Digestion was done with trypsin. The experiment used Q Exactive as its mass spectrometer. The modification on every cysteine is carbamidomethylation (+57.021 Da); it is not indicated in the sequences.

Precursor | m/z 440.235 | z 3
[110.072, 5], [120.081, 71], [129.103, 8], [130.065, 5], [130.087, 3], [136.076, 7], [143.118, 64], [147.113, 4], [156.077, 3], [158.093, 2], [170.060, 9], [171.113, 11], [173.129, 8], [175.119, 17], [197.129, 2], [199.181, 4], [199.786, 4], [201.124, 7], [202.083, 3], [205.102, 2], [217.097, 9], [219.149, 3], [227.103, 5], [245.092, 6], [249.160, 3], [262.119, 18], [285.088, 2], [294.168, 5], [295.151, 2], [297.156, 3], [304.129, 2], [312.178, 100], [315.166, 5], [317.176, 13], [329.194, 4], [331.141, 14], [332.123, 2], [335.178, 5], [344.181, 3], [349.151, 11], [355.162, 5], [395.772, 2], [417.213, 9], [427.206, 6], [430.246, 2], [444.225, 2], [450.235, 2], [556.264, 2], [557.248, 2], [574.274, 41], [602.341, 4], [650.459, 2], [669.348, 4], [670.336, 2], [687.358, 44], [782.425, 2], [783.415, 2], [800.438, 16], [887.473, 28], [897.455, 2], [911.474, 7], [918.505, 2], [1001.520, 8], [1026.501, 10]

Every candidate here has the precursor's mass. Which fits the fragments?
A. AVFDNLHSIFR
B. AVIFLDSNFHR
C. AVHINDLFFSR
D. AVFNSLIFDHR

Answer: D
Ion types: b and y; matched: 3 for A, 3 for B, 2 for C and 10 for D.

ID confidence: 99%
Peak annotations: 110.07 [H immonium], 120.08 [F immonium], 143.12 [a2], 158.09 [y1-NH3], 171.11 [b2], 173.13 [SL-CO internal], 175.12 [y1], 201.12 [SL internal], 202.08 [NS internal], 205.10 [y3-H2O 2+], 262.12 [FN internal], 294.17 [y2-H2O], 295.15 [y2-NH3], 297.16 [NSL-H2O internal], 312.18 [y2], 315.17 [NSL internal], 331.14 [FNS-H2O internal], 335.18 [y5-H2O 2+], 344.18 [y5 2+], 349.15 [FNS internal], 427.21 [y3], 556.26 [y4-H2O], 557.25 [y4-NH3], 574.27 [y4], 669.35 [y5-H2O], 670.34 [y5-NH3], 687.36 [y5], 782.43 [y6-H2O], 783.42 [y6-NH3], 800.44 [y6], 887.47 [y7], 1001.52 [y8]